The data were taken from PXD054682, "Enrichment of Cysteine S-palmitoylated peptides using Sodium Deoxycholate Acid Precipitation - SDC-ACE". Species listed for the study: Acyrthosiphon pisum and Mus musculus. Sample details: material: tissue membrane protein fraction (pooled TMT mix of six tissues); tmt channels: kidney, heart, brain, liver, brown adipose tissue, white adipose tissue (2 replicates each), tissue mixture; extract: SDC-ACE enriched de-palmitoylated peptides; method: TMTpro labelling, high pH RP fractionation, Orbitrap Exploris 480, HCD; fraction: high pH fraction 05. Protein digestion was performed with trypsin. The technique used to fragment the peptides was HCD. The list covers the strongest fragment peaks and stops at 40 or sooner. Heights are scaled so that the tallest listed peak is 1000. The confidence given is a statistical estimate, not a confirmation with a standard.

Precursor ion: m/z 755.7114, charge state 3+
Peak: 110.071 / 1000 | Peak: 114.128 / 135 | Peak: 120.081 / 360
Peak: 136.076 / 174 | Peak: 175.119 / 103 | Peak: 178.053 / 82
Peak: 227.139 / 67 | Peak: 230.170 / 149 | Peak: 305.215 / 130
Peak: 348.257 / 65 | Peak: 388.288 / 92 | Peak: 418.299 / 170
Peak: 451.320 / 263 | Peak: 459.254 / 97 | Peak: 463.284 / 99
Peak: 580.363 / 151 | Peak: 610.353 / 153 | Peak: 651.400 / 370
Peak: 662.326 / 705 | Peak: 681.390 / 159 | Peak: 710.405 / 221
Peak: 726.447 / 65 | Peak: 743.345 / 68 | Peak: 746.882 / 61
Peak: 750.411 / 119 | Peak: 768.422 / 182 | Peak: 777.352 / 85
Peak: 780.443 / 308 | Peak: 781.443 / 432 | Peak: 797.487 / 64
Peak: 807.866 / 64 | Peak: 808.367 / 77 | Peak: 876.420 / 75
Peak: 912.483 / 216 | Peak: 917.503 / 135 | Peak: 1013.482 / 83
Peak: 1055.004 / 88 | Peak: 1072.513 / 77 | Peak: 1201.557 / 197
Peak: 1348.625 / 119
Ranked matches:
  (tmtpro)-LYEAMC(cam)EFHEAEK(tmtpro) | 99%
Modifications: a TMTpro tag on the N-terminus, carbamidomethylation on C6 and a TMTpro tag on K13
Formula: C88[13C]14H155N19[15N]4O30S2
Mass error: +0.9 ppm
Intensity explained: 64%
Backbone bonds with an ion: 11 of 12
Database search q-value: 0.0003
From protein: RNA polymerase-associated protein CTR9 homolog (Ctr9, Q62018)
Protein's organism: Mus musculus
Precursor neutral mass: 2264.112 Da
Annotated peaks: {"y1 +K(tmtpro)": 451.320, "y2 +E": 580.363, "y3 +A": 651.400, "y4 +E": 780.443, "y5 +H": 917.503, "y5^2": 459.254, "b1 +(tmtpro)-L": 418.299, "b3 +YE": 710.405, "b4 +A": 781.443, "b5 +M": 912.483, "b6 +C(cam)": 1072.513, "b7 +E": 1201.557, "b8 +F": 1348.625, "b9^2 +H": 743.345, "b10^2 +E": 807.866, "Imm-H": 110.071, "Imm-F": 120.081, "Imm-Y": 136.076, "cleaved tag": 305.215, "b10^2+i": 808.367}